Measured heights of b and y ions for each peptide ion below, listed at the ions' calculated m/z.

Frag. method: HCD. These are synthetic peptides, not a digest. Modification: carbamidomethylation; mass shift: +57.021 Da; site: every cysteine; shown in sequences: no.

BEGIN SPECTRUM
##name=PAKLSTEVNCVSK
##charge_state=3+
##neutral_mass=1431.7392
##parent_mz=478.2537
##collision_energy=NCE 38
M/Z       Relative  ion
-----------------------------
607.287   100       y5
234.145   97        y2
706.355   65        y6
493.244   51        y4
333.213   42        y3
297.192   42        b3
147.113   41        y1
169.097   38        b2
727.398   29        b7
410.276   24        b4
835.398   17        y7
497.308   13        b5
364.203   13        b7++
1136.562  11        y10
1023.478  10        y9
826.467   6         b8
936.445   6         y8
598.356   6         b6
299.682   5         b6++
413.737   5         b8++
940.510   4         b9
END SPECTRUM

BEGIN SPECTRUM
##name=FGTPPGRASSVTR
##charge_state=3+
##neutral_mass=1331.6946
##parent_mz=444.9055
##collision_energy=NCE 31
M/Z       Relative  ion
-----------------------------
465.759   100       y9++
514.286   92        y10++
593.320   42        y12++
564.810   17        y11++
205.097   16        b2
175.119   10        y1
306.145   3         b3
620.336   3         y6
417.233   3         y8++
END SPECTRUM

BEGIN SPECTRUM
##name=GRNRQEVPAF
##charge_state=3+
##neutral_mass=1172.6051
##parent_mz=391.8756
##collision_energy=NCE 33
M/Z       Relative  ion
-----------------------------
371.191   100       b6++
166.086   50        y1
469.252   34        b8++
420.725   30        b7++
504.770   13        b9++
306.670   6         b5++
242.641   4         b4++
484.274   2         b4
937.496   2         b8
840.443   2         b7
741.375   2         b6
612.332   1         b5
237.123   1         y2
214.130   1         b2
334.176   1         y3
END SPECTRUM

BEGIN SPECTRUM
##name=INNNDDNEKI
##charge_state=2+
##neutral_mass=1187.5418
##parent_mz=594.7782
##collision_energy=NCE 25
M/Z       Relative  ion
-----------------------------
961.422   100       y8
228.134   55        b2
1075.465  44        y9
538.236   38        y9++
847.379   25        y7
618.309   24        y5
260.197   18        y2
571.247   17        b5
733.336   17        y6
481.215   13        y8++
342.177   12        b3
END SPECTRUM

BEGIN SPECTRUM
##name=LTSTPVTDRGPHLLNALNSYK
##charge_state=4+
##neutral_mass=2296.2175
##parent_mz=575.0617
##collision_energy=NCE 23
M/Z       Relative  ion
-----------------------------
695.372   100       y6
695.036   80        y19+++
632.343   35        y17+++
728.718   33        y20+++
215.139   20        b2
948.010   8         y17++
666.025   7         y18+++
809.415   5         y7
741.912   5         y13++
922.499   2         y8
849.950   2         y15++
717.711   2         b20+++
700.388   2         b7
899.484   2         y16++
624.335   2         y5
688.370   1         b13++
496.944   1         b14+++
631.828   1         b12++
511.251   1         y4
494.944   1         y13+++
147.113   1         y1
1035.583  1         y9
459.249   1         b13+++
563.299   1         b11++
998.534   1         y18++
518.295   1         y9++
310.176   1         y2
END SPECTRUM

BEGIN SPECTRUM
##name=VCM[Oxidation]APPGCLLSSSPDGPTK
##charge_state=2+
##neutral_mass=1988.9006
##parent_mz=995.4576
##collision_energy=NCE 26
M/Z       Relative  ion
-----------------------------
756.872   100       y15++
478.179   41        b4
1512.736  33        y15
407.142   16        b3
260.106   13        b2
614.314   13        y6
875.411   12        y9
1415.683  10        y14
865.908   10        y17++
945.923   7         y18++
988.495   7         y10
575.232   6         b5
1115.505  6         b10
402.235   6         y4
792.390   6         y16++
701.346   5         y7
1101.579  5         y11
788.378   5         y8
1583.773  5         y16
1002.421  4         b9
889.336   4         b8
729.306   2         b7
1318.631  2         y13
1202.537  2         b11
1261.609  2         y12
1376.601  2         b13
1289.569  2         b12
345.213   2         y3
708.345   1         y14++
672.284   1         b6
147.113   1         y1
1588.680  1         b15
END SPECTRUM

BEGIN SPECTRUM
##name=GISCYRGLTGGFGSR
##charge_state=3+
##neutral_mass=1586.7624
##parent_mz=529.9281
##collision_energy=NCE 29
M/Z       Relative  ion
-----------------------------
709.336   100       y13++
665.820   14        y12++
580.284   9         y6
585.804   8         y11++
171.113   7         b2
681.331   5         y7
319.172   4         y3
523.262   4         y5
175.119   3         y1
737.340   2         b6
258.145   2         b3
504.273   2         y10++
466.241   2         y4
851.437   2         y9
907.445   1         b8
341.169   1         y7++
233.624   1         y4++
262.151   1         y2
END SPECTRUM

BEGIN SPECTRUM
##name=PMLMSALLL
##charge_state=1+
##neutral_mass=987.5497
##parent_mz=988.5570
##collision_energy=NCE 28
M/Z       Relative  ion
-----------------------------
744.378   100       b7
342.185   79        b3
631.294   76        b6
857.462   41        b8
229.101   40        b2
473.225   39        b4
560.257   20        b5
245.186   7         y2
END SPECTRUM

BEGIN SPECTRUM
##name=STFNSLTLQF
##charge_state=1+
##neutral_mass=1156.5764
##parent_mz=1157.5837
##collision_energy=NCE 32
M/Z       Relative  ion
-----------------------------
450.198   100       b4
537.230   79        b5
294.145   72        y2
751.362   40        b7
650.314   30        b6
864.446   20        b8
189.087   19        b2
407.229   17        y3
508.277   15        y4
END SPECTRUM

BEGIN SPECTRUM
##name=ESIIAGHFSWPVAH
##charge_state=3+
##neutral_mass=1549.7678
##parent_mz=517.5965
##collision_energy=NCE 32
M/Z       Relative  ion
-----------------------------
156.077   100       y1
227.114   59        y2
423.235   57        y4
554.770   45        y10++
843.415   29        y7
611.312   25        y11++
490.741   24        y8++
696.346   23        y6
519.251   20        y9++
609.314   12        y5
212.121   10        y4++
217.082   9         b2
326.182   7         y3
613.304   5         b11++
1037.495  5         y9
1108.532  4         y10
330.166   3         b3
708.367   2         b7
980.474   2         y8
711.370   2         y13++
667.854   2         y12++
END SPECTRUM

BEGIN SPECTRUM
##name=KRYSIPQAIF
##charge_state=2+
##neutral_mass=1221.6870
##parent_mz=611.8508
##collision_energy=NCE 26
M/Z       Relative  ion
-----------------------------
529.311   100       b9++
472.769   92        b8++
648.383   23        b5
944.531   19        b8
575.319   15        y5
279.170   10        y2
437.251   9         b7++
873.494   7         b7
166.086   4         y1
1057.615  2         b9
745.436   1         b6
350.207   1         y3
535.299   1         b4
478.266   1         y4
285.203   1         b2
373.221   1         b6++
688.403   1         y6
1094.599  1         y9
448.267   1         b3
324.695   1         b5++
938.498   1         y8
END SPECTRUM

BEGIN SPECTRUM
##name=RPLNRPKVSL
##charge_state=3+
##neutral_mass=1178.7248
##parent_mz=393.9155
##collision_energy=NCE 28
M/Z       Relative  ion
-----------------------------
431.772   100       b7++
524.822   88        b9++
481.306   85        b8++
219.134   69        y2
132.102   66        y1
319.198   24        b5++
512.319   17        y9++
367.245   11        b3
543.350   10        y5
463.793   8         y8++
1023.631  6         y9
367.725   5         b6++
254.161   5         b2
813.494   3         y7
END SPECTRUM

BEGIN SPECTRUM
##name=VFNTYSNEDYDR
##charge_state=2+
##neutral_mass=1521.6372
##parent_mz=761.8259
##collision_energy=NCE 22
M/Z       Relative  ion
-----------------------------
898.354   100       y7
1061.417  67        y8
1276.508  49        y10
247.144   36        b2
1162.465  33        y9
638.757   31        y10++
811.322   25        y6
462.235   23        b4
361.187   17        b3
625.298   16        b5
712.292   14        y11++
568.236   13        y4
697.279   11        y5
290.146   9         y2
453.209   8         y3
175.119   6         y1
955.416   3         b8
531.212   3         y8++
1423.576  3         y11
1348.533  2         b11
1070.443  2         b9
581.736   1         y9++
END SPECTRUM